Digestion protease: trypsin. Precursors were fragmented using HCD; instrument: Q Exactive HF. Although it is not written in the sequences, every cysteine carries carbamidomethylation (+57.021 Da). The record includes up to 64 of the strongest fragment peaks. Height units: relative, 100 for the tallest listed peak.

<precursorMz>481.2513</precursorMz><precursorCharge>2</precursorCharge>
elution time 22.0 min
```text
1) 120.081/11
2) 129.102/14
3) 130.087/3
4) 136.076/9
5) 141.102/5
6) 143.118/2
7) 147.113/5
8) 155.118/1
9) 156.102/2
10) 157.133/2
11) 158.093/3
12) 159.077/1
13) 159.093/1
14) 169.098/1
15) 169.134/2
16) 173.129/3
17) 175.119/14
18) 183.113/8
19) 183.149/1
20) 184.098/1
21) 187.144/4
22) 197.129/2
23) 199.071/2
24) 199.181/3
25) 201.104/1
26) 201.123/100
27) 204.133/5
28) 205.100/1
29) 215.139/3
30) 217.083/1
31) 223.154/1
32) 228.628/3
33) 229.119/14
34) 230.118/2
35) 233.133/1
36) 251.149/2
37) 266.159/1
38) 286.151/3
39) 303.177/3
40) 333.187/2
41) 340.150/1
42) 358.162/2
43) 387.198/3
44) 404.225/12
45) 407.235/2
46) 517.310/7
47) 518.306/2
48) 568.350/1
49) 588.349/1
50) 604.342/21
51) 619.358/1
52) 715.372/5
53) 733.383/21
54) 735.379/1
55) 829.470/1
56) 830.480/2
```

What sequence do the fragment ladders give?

The neutral mass calculated from the precursor m/z 481.2513 and charge 2+ is 960.488 Da.

y series read C-terminus first; origin at water plus a proton (19.018):
y1 175.119: +156.101 = R
y2 303.177: +128.058 = Q
y3 404.225: +101.048 = T
y4 517.310: +113.085 = L/I
y5 604.342: +87.032 = S
y6 733.383: +129.041 = E
Between the last y ion and the whole peptide (MH+): 228.11 = tentatively D + L/I, or E + V, or M + P, order unknown

b series, read from the N-terminus, beginning at a proton (1.007):
b2 229.119: +228.112 = tentatively D + L/I, or E + V, or M + P, order unknown
b3 358.162: +129.043 = E

Together the steps give <gap 228.112>ESLTQR, with each open stretch written as its mass. L stands for leucine or isoleucine, which have the same mass.

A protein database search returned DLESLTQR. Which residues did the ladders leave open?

- DL: calculated 228.111, observed 228.112
The peptide's calculated mass is 960.488 Da.

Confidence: 99%
Ion assignments:
  158.09 y_1-NH3
  175.12 y_1
  187.14 internal LT-CO
  197.13 internal LT-H2O
  199.07 internal ES-H2O
  201.12 a_2
  215.14 internal LT
  217.08 internal ES
  229.12 b_2
  286.15 y_2-NH3
  303.18 y_2
  340.15 b_3-H2O
  358.16 b_3
  387.20 y_3-NH3
  404.23 y_3
  517.31 y_4
  604.34 y_5
  715.37 y_6-H2O
  733.38 y_6